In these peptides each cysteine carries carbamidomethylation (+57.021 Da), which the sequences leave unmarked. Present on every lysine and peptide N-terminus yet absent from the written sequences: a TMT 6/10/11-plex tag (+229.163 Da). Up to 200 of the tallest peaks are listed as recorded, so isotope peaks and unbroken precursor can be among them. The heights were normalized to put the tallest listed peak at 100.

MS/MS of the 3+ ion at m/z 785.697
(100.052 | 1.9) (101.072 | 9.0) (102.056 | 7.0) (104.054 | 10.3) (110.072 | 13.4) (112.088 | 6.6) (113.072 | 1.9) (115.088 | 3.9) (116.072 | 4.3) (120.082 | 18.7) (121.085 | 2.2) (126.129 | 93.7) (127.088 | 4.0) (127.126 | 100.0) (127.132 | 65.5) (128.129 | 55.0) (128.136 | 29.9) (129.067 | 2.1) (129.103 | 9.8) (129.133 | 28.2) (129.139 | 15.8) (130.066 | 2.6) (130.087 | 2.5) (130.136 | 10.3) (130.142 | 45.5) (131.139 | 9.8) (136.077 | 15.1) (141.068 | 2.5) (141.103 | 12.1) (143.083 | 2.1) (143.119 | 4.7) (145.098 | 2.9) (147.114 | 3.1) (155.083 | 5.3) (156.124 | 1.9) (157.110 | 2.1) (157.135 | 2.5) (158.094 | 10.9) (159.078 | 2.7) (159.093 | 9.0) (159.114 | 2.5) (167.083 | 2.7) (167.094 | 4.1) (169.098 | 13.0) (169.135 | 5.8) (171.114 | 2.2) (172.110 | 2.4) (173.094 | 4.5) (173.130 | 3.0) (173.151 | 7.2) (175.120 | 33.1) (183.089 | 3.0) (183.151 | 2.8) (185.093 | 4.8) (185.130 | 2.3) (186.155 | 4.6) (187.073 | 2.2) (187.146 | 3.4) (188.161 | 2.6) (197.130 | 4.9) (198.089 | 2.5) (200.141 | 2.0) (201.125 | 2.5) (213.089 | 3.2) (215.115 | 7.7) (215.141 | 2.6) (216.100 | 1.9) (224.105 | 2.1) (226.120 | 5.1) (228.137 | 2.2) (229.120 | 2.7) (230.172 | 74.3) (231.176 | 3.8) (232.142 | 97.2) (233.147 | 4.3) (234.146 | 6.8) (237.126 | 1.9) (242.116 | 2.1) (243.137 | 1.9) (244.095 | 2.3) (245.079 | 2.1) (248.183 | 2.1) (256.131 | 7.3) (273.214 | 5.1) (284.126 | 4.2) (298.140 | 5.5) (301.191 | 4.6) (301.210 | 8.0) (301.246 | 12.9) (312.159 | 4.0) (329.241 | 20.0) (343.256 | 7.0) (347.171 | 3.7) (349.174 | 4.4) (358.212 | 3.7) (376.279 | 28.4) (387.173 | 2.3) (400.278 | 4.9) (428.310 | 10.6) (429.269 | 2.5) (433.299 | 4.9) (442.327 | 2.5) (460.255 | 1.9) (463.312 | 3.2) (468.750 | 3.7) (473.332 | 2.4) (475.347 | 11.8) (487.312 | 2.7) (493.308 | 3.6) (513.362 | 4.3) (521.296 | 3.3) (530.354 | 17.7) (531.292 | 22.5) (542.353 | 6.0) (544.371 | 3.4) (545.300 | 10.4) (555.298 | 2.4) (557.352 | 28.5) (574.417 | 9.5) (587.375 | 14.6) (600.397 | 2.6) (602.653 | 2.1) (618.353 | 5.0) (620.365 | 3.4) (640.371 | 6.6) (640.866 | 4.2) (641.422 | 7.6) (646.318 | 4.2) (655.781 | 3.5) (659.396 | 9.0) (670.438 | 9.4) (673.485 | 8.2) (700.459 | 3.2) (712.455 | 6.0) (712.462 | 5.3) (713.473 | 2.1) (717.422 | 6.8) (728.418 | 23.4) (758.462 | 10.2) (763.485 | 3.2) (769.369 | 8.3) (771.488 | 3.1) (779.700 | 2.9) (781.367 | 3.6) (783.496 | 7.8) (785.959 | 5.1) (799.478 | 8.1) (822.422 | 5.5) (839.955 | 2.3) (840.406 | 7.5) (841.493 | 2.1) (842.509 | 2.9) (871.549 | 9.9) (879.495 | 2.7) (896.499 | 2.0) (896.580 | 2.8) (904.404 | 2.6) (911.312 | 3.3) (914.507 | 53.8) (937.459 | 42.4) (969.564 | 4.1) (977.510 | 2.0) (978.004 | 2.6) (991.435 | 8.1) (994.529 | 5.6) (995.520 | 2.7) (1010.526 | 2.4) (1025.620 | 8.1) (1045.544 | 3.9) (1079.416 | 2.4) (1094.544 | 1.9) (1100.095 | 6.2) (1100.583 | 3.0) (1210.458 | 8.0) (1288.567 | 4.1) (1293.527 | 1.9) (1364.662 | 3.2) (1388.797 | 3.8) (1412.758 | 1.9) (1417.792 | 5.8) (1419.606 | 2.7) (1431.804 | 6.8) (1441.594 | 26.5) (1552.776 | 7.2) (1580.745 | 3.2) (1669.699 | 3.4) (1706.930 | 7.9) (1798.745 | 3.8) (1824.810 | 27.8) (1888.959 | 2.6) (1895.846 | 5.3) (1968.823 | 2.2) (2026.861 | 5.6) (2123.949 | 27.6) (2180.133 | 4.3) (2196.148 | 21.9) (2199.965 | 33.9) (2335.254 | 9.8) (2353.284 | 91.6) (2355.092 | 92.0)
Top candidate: VVELEDMPAESEEDAIDGR and a sodium ion in place of a proton (+21.982 Da), position not fixed by the fragments, probability 90%
Protein match: Uncharacterized protein (H16_A2510, Q0K8S3) | Organism: Cupriavidus necator | Observed mass: 2354.069 Da
Annotation: 175.120 (y(1)), 232.142 (y(2)), 347.171 (y(3)), 460.255 (y(4)), 531.292 (y(5)), 646.318 (y(6)), 904.404 (y(8)), 991.435 (y(9)), 655.781 (y(12)++), 1441.594 (y(13)), 1798.745 (y(16)), 2026.861 (y(18)), 329.241 (b(1)), 428.310 (b(2)), 557.352 (b(3)), 670.438 (b(4)), 799.478 (b(5)), 914.507 (b(6)), 1045.544 (b(7)), 1364.662 (b(10)), 1580.745 (b(12)), 1824.810 (b(14)), 1895.846 (b(15)), 2123.949 (b(17)), 157.110 (y(1)-H2O), 158.094 (y(1)-NH3), 215.115 (y(2)-NH3), 1293.527 (y(12)-NH3), 896.499 (b(6)-H2O), 301.246 (a(1)), 771.488 (a(5)), 779.700 (prec-H2O+++), 2355.092 (prec), 102.056 (immonium E), 104.054 (immonium M), 112.088 (immonium R-NH3), 230.172 (cleaved tag), 126.129 (tag reporter), 127.126 (tag reporter), 127.132 (tag reporter), 128.129 (tag reporter), 128.136 (tag reporter), 129.133 (tag reporter), 129.139 (tag reporter), 130.136 (tag reporter), 130.142 (tag reporter), 131.139 (tag reporter), 231.176 (cleaved tag M+1), 233.147 (y(2) M+1)

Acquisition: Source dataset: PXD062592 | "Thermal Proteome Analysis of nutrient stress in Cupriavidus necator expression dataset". Organism: Cupriavidus necator H16. Sample details: strain: H16; material: cells. The protease here was trypsin. Instrument | Q Exactive. Note that fragments of known charge are reported as if singly charged.